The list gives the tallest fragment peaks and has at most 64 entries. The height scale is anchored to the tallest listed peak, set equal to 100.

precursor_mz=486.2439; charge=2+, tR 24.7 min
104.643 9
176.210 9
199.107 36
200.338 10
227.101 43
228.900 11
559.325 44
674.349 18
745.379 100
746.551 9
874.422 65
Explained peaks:
  674.35 y6
  745.38 y7
  874.42 y8
  227.10 b2
  199.11 a2
Likeliest peptide: PEADAEIAR
ID confidence: secure
Chemical formula: C40H66N12O16 | Calculated mass: 970.4720 Da | Mass error: +1.3 ppm | Share of listed intensity explained: 74% | Source protein: Formate--tetrahydrofolate ligase (fhs, A0A4P9C900) | Protein positions: 468-476 | Residues the ladder does not order: D4-R9

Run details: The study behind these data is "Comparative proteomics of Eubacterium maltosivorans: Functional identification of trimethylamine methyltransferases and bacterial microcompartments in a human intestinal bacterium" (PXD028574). Species of origin: Eubacterium maltosivorans. Eubacterium maltosivorans, a human gut bacterium, was grown on different quaternary amines (carnitine, choline, betaine) and a further condition to identify proteins such as trimethylamine methyltransferases and bacterial microcompartment proteins involved in their degradation. Each condition was done in two biological replicates and analysed by shotgun proteomics. Sample details: material: cells; medium: basal medium with 2.5 g/L peptone and 2.5 g/L yeast extract; time: late exponential phase. The proteins underwent trypsin digestion. Acquisition details: instrument Orbitrap Exploris 480, fragmentation HCD.